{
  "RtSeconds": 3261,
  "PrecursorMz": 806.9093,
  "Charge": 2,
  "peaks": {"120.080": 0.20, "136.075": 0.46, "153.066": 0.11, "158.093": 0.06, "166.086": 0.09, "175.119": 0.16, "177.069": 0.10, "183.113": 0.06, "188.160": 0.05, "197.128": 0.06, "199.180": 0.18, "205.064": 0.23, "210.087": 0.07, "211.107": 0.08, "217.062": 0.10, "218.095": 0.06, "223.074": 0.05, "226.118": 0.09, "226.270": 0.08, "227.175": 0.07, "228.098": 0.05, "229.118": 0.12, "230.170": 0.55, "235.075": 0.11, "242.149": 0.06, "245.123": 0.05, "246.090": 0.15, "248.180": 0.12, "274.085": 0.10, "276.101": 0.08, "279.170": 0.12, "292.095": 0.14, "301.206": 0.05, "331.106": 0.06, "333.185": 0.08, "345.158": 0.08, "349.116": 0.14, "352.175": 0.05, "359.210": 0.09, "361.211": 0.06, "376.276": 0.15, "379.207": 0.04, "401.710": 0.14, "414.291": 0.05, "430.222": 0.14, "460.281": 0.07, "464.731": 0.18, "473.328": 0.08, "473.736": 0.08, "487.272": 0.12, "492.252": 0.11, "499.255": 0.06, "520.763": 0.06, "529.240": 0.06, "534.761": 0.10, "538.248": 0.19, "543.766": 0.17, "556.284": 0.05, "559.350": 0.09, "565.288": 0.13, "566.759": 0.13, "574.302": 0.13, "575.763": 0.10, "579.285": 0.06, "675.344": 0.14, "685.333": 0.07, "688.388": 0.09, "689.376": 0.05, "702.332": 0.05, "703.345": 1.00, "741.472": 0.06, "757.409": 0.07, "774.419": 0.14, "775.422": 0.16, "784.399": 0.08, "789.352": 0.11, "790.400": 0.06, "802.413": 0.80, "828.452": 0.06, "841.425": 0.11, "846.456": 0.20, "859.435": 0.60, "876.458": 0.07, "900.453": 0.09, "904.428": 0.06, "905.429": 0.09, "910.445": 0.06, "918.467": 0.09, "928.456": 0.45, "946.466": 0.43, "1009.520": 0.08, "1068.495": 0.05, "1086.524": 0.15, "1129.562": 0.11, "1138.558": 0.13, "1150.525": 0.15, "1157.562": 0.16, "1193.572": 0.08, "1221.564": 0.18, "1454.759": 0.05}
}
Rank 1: [TMT6plex]-EQSEVGSM[Oxidation]GALLF
Confidence: 0.99
Not ruled out: n/a
Formula: C67[13C]4H114N15[15N]O24S | Theoretical neutral mass: 1611.8017 Da | Error: +1.4 ppm | Protein's organism: Homo sapiens | Neutral mass: 1611.804 Da
Matched peaks:
imm(F)	120.08
y1	166.09
cleaved tag	230.17
GAL internal	242.15
GSM[Oxidation]-H2O internal	274.09
M[Oxidation]GA internal	276.10
y2	279.17
GSM[Oxidation] internal	292.10
GSM[Oxidation]G internal	349.12
b1	359.21
b2	487.27
b3	574.30
b4-H2O	685.33
b4	703.35
a5	774.42
b5-H2O	784.40
b5	802.41
b6-H2O	841.43
b6	859.44
a7	918.47
b7-H2O	928.46
b7	946.47
b9-CH4SO	1086.52
b9	1150.53
b10-CH4SO	1157.56
a10	1193.57
b10	1221.56

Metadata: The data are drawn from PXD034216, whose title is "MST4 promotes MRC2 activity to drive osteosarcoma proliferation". The sample was sourced from Homo sapiens. Experimental condition: strain: SaOS-2; material: osteosarcoma cells; tmt mix: MST4 overexpression and empty vector control, three replicates each. Digested with trypsin. The fragmentation method was HCD, and the measurements were made on Orbitrap Fusion.